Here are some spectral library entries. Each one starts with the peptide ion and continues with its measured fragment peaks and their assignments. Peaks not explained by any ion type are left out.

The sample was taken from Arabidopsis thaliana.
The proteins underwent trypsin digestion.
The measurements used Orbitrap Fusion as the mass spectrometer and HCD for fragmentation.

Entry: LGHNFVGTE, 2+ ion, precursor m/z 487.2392
• 84.044 → 17 imm(E-H2O)
• 86.096 → 16 imm(L/I)
• 102.055 → 22 imm(E)
• 110.071 → 27 imm(H)
• 120.080 → 8 imm(F)
• 130.049 → 27 y1-H2O+
• 131.081 → 14 internal GT-CO
• 141.066 → 7 internal GT-H2O
• 148.060 → 100 y1+
• 159.076 → 17 internal GT
• 195.087 → 7 internal GH
• 231.097 → 15 y2-H2O+
• 249.108 → 30 y2+
• 252.109 → 10 internal HN
• 262.118 → 6 internal NF
• 288.119 → 43 y3-H2O+
• 308.171 → 16 b3+
• 309.130 → 8 internal GHN
• 393.182 → 11 y7-H2O++
• 399.178 → 8 internal HNF
• 421.693 → 8 y8-H2O++
• 422.214 → 18 b4+
• 456.199 → 11 internal GHNF
• 478.235 → 9 prec-H2O++
• 541.287 → 16 a5+
• 569.282 → 33 b5+
• 640.356 → 9 a6+
• 651.326 → 6 b6-NH3+
• 668.350 → 22 b6+
• 697.377 → 6 a7+
• 725.371 → 16 b7+
Assignment confidence: secure, 99%

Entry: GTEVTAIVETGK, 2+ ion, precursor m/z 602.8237
• 102.055 → 34 imm(E)
• 131.081 → 23 a2+
• 141.066 → 64 b2-H2O+
• 147.113 → 8 y1+
• 159.076 → 34 b2+
• 173.092 → 9 internal TA
• 183.112 → 14 internal VT-H2O
• 201.123 → 25 internal VT
• 204.134 → 16 y2+
• 229.118 → 14 internal EV
• 231.097 → 8 internal TE
• 270.108 → 100 b3-H2O+
• 286.176 → 14 internal TAI
• 288.119 → 50 b3+
• 305.182 → 52 y3+
• 312.155 → 12 internal TEV-H2O
• 330.166 → 9 internal TEV
• 359.193 → 9 a4+
• 369.177 → 9 b4-H2O+
• 385.244 → 11 internal VTAI
• 387.188 → 8 b4+
• 416.214 → 16 y4-H2O+
• 434.224 → 39 y4+
• 515.287 → 10 y5-H2O+
• 533.292 → 51 y5+
• 646.375 → 34 y6+
• 717.412 → 42 y7+
• 818.459 → 68 y8+
• 917.526 → 13 y9+
Assignment confidence: secure, 99%

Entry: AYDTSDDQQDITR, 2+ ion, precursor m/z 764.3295
• 136.075 → 66 imm(Y)
• 171.076 → 6 internal TS-H2O
• 175.119 → 14 y1+
• 189.086 → 12 internal TS
• 199.071 → 4 internal DT-H2O
• 207.112 → 100 a2+
• 217.081 → 19 internal DT
• 235.107 → 34 b2+
• 276.166 → 26 y2+
• 279.097 → 22 internal YD
• 350.134 → 22 b3+
• 362.134 → 4 internal YDT-H2O
• 380.144 → 5 internal YDT
• 389.250 → 20 y3+
• 419.142 → 3 internal DTSD
• 451.181 → 6 b4+
• 504.277 → 19 y4+
• 615.308 → 3 y5-NH3+
• 632.335 → 18 y5+
• 743.371 → 9 y6-NH3+
• 760.393 → 26 y6+
• 875.419 → 24 y7+
• 973.419 → 3 y8-NH3+
• 990.445 → 28 y8+
• 1060.460 → 6 y9-NH3+
• 1077.476 → 31 y9+
• 1178.523 → 17 y10+
• 1293.550 → 18 y11+
Assignment confidence: secure, 99%

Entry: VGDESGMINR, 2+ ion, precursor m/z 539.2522
• 86.097 → 25 imm(L/I)
• 102.056 → 8 imm(E)
• 129.104 → 17 a2+
• 157.099 → 18 b2+
• 175.122 → 19 y1+
• 217.085 → 10 internal ES
• 245.081 → 14 internal DE
• 272.130 → 23 b3+
• 289.167 → 13 y2+
• 302.104 → 9 internal GDE
• 402.252 → 17 y3+
• 533.296 → 12 y4+
• 590.319 → 57 y5+
• 677.352 → 100 y6+
• 788.384 → 8 y7-H2O+
• 806.396 → 42 y7+
• 921.426 → 28 y8+
• 960.440 → 8 y9-H2O+
• 978.448 → 86 y9+
Assignment confidence: secure, 99%